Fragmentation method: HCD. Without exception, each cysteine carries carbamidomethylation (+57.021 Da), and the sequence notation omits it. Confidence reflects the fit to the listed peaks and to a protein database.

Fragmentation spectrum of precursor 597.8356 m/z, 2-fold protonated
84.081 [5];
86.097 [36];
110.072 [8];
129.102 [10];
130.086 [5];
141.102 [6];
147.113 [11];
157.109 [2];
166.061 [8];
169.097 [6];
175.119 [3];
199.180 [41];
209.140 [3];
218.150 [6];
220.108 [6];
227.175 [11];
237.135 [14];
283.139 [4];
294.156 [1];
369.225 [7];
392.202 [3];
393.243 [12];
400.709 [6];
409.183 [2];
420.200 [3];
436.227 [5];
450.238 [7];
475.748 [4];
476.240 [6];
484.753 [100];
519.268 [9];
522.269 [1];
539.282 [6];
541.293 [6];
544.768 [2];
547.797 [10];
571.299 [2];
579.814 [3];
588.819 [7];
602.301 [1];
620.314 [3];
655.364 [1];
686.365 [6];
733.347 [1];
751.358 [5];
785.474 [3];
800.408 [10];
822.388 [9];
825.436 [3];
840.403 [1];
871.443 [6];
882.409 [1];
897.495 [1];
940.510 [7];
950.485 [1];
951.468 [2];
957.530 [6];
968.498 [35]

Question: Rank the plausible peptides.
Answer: LLPANHVTMAK
Conf.: high

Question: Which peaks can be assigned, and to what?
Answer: y1 +K at 147.113, y2 +A at 218.150, y4 +TM at 450.238, y6 +HV at 686.365, y7 +N at 800.408, y7++ at 400.709, y8 +A at 871.443, y8++ at 436.227, y9 +P at 968.498, y9++ at 484.753, y10++ +L at 541.293, b2 +LL at 227.175, y1-H2O at 129.102, y1-NH3 at 130.086, y9-H2O at 950.485, y9-NH3 at 951.468, y9-H2O++ at 475.748, y9-NH3++ at 476.240, a2 at 199.180, int(PA-CO) at 141.102, int(PA) at 169.097, int(HV-CO) at 209.140, int(HV) at 237.135, int(PAN) at 283.139, int(PANH) at 420.200, int(PANHV) at 519.268, int(PANHVT) at 620.314, immonium K-NH3 at 84.081, immonium L/I at 86.097, immonium H at 110.072

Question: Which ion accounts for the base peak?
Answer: Peak m/z 484.753 -> y9++: the last 9 residues (PANHVTMAK), charge 2+.

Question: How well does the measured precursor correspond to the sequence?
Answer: Error in ppm: -2.0 (calculated m/z 597.8368).

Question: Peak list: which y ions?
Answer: y1, y2, y4, y6, y7, y8, y9 and y10.